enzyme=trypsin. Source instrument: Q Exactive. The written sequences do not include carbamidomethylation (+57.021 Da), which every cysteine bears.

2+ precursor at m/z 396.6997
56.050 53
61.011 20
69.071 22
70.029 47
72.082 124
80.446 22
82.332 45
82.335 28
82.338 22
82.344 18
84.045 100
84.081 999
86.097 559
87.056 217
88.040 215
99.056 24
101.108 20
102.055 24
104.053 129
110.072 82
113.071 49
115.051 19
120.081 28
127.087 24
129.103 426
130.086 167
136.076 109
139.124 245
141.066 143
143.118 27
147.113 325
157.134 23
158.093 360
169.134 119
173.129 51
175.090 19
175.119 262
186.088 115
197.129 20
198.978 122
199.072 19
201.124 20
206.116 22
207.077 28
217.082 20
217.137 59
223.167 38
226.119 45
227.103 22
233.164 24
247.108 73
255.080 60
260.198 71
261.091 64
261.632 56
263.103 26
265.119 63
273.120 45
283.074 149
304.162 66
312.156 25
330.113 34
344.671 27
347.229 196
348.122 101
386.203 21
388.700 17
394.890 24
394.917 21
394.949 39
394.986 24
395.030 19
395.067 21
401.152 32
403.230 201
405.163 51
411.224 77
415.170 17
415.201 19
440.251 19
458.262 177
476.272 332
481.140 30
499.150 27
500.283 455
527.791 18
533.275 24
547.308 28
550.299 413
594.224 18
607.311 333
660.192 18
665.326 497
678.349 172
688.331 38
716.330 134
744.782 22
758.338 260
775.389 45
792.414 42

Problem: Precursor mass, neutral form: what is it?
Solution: 791.385 Da = 2 × (m/z − 1.00728).

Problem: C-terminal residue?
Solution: K, that is, lysine.

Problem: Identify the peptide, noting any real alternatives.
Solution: NAMESIK
Chance of being right: 99%
Close rivals: nothing close

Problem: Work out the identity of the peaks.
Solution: 84.045 is imm E-H2O | 84.081 is imm K-NH3 | 86.097 is imm L/I | 87.056 is a1+ | 101.108 is imm K | 102.055 is imm E | 104.053 is imm M | 129.103 is y1-H2O+ | 130.086 is y1-NH3+ | 147.113 is y1+ | 158.093 is a2+ | 186.088 is b2+ | 260.198 is y2+ | 304.162 is y5++ | 330.113 is MES-H2O internal | 347.229 is y3+ | 348.122 is MES internal | 458.262 is y4-H2O+ | 476.272 is y4+ | 607.311 is y5+ | 678.349 is y6+

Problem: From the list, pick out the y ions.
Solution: y1, y2, y3, y4, y5 and y6.

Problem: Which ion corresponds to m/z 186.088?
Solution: The ion observed at m/z 186.088 is b2+. It represents the first 2 residues (NA), charge 1+.

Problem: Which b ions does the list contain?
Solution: b2.

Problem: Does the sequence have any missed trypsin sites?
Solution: Zero missed sites.